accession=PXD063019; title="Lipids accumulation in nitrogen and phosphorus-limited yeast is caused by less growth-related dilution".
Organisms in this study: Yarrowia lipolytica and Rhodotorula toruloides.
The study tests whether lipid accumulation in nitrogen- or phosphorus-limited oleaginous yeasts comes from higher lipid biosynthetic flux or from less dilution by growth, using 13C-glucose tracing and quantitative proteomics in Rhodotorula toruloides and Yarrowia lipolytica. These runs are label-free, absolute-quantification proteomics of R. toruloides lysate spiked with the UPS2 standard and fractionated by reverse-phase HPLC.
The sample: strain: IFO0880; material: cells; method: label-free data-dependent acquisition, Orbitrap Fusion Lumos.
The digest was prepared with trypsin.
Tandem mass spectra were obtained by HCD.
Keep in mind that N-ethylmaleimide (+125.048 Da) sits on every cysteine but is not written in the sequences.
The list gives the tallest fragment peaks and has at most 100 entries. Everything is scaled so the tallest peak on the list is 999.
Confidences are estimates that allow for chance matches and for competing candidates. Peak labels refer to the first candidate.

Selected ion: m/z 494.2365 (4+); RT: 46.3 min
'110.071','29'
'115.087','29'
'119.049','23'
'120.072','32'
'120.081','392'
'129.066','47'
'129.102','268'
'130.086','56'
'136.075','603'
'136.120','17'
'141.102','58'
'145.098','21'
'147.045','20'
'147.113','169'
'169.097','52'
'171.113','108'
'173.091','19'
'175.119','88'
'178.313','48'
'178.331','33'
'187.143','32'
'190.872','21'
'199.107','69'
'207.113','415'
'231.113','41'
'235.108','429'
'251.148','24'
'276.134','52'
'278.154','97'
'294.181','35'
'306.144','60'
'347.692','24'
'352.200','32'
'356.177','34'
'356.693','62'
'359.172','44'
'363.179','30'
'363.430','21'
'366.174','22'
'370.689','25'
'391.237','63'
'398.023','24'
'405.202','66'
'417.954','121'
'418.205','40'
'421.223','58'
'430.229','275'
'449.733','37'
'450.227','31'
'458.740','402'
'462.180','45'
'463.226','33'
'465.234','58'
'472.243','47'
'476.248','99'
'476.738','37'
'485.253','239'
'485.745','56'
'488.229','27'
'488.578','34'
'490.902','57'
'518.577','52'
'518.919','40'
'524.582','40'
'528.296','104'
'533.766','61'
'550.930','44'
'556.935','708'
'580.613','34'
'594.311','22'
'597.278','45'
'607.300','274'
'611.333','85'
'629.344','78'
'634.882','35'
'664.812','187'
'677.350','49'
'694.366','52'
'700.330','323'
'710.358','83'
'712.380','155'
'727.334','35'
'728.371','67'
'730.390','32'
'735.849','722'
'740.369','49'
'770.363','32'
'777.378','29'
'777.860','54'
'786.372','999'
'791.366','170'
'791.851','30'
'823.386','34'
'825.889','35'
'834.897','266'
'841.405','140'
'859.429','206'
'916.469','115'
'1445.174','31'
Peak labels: 175.119 -> y1+ +R; 465.234 -> y6++; 533.766 -> y7++ +H; 356.177 -> y7+++; 607.300 -> y8++ +F; 405.202 -> y8+++; 664.812 -> y9++ +D; 700.330 -> y10++ +A; 735.849 -> y11++ +A; 490.902 -> y11+++; 786.372 -> y12++ +T; 524.582 -> y12+++; 834.897 -> y13++ +P; 556.935 -> y13+++; 417.954 -> y13++++; 580.613 -> y14+++ +A; 235.108 -> b2+ +YA; 306.144 -> b3+ +A; 727.334 -> y11-NH3++; 777.860 -> y12-NH3++; 825.889 -> y13-H2O++; 207.113 -> a2+; 278.154 -> a3+; 141.102 -> int. AP-CO; 145.098 -> int. TA-CO; 169.097 -> int. AP; 171.113 -> int. PT-CO; 173.091 -> int. TA; 199.107 -> int. PT; 110.071 -> Imm-H; 120.081 -> Imm-F; 136.075 -> Imm-Y; 418.205 -> y13++++ isotope
Peptide: YAAPTAADFHQECIRR 99%
Modifications: only the fixed ones; Chemical formula: C86H128N26O26S; Precursor mass error: -2.3 ppm; Share of listed intensity explained: 59%; Bond coverage: 10 of 15; Peptide ends: one end was not made by the enzyme